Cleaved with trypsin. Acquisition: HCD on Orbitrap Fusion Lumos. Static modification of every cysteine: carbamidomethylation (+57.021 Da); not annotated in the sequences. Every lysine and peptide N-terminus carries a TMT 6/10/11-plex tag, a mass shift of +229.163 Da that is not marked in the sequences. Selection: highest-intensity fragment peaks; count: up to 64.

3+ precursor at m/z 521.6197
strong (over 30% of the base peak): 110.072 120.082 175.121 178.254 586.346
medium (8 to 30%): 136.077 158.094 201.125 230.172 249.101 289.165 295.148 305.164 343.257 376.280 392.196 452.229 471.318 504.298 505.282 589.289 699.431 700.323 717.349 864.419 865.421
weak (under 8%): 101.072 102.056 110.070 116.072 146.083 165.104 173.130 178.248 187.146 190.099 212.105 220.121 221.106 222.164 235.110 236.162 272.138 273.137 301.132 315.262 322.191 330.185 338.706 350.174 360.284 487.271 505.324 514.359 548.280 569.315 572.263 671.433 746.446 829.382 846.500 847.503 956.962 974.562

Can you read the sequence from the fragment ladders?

In neutral form, the 3+ precursor at m/z 521.6197 has a mass of 1561.837 Da.

Start at 19.018 (water plus a proton) and follow the y series from the C-terminus:
y1 175.121: +156.103 = R
y2 289.165: +114.044 = N
y3 452.229: +163.064 = Y
y4 589.289: +137.060 = H
y5 717.349: +128.060 = Q
y6 864.419: +147.070 = F
Gap between the last y ion and the whole peptide (MH+): 698.43 = a stretch that the mass alone does not identify

In the b series, reading runs from the N-terminus and begins at a proton (1.007):
b1 343.257: +342.250 = L/I with the terminal +229.16
b2 471.318: +128.061 = Q
b3 586.346: +115.028 = D
b4 699.431: +113.085 = L/I
b5 846.500: +147.069 = F
b6 974.562: +128.062 = Q

Result: LQDIFQHYNR, 1561.820 Da (calculated). Note that the steps do not separate L from I.

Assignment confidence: secure, 99%
Peaks accounted for: 586.346 b3+, 110.072 immonium H, 120.082 immonium F, 175.121 y1+, 452.229 y3+, 589.289 y4+, 230.172 intact tag, 699.431 b4+, 471.318 b2+, 343.257 b1+, 717.349 y5+, 289.165 y2+, 295.148 y4++, 700.323 y5-NH3+, 158.094 y1-NH3+, 865.421 y6+ isotope, 864.419 y6+, 136.077 immonium Y, 572.263 y4-NH3+, 101.072 immonium Q, 315.262 a1+, 974.562 b6+, 272.138 y2-NH3+, 301.132 int HY, 846.500 b5+, 273.137 int HY-CO, 671.433 a4+, 569.315 b3-NH3+